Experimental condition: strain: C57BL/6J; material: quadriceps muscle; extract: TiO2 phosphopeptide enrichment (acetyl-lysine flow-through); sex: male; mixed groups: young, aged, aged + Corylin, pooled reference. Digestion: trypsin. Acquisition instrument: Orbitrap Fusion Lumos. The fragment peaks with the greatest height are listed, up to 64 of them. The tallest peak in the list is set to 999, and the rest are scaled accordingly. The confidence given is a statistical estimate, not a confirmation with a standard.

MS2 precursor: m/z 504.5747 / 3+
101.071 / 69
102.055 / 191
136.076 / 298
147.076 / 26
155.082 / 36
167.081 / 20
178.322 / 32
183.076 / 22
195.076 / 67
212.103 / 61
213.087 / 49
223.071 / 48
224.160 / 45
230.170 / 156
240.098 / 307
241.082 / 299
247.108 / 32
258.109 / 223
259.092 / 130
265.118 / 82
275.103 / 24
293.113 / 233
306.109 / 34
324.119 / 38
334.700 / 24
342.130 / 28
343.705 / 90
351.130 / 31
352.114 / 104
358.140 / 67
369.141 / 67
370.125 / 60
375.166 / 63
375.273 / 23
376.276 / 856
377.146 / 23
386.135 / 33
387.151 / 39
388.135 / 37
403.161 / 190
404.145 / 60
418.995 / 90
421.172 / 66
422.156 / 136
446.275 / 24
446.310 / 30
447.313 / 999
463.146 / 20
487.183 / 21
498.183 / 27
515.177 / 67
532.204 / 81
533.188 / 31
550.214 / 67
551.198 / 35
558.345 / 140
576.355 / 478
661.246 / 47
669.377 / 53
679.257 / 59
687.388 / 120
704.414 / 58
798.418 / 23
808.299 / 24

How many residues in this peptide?
A total of 10 residues.

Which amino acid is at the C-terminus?
Lysine (K)

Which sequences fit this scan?
#1 EQYEEEQEAK[TMT6plex] - 0.99

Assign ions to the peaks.
376.276 (y1) | 447.313 (y2) | 224.160 (y2²⁺) | 576.355 (y3) | 704.414 (y4) | 258.109 (b2) | 421.172 (b3) | 550.214 (b4) | 679.257 (b5) | 808.299 (b6) | 558.345 (y3-H2O) | 687.388 (y4-NH3) | 343.705 (y4-H2O²⁺) | 240.098 (b2-H2O) | 241.082 (b2-NH3) | 403.161 (b3-H2O) | 404.145 (b3-NH3) | 532.204 (b4-H2O) | 533.188 (b4-NH3) | 661.246 (b5-H2O) | 102.055 (a1) | 259.092 (internal EE) | 265.118 (internal YE-CO) | 275.103 (internal YE-H2O) | 293.113 (internal YE) | 369.141 (internal EEQ-H2O) | 370.125 (internal EEE-H2O) | 387.151 (internal EEQ) | 388.135 (internal EEE) | 422.156 (internal YEE) | 551.198 (internal YEEE) | 101.071 (imm Q) | 136.076 (imm Y) | 230.170 (tag ion)

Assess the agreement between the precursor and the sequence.
From the calculated m/z, 504.5736, an error of +2.1 ppm follows.

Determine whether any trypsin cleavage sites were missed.
None.

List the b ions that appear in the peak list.
b2, b3, b4, b5 and b6.

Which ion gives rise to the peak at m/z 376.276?
mz=376.276; ion=y1; description=the last residue (K), charge 1+